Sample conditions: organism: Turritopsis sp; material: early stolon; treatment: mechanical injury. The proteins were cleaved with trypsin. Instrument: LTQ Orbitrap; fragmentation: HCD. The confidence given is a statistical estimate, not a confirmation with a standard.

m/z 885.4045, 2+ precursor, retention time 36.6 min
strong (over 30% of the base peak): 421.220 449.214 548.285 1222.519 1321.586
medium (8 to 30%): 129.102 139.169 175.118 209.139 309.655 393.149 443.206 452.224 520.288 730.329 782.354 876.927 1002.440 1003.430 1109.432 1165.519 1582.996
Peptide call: (-17.03)-QTVHVGYGYASGDNYR
Reliability: good
Mass error: +7.9 ppm | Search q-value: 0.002
Explained peaks:
- 449.214: b4
- 1222.519: y11
- 1321.586: y12
- 421.220: a4
- 548.285: b5
- 520.288: a5
- 452.224: y3
- 1002.440: y9
- 175.118: y1
- 782.354: y7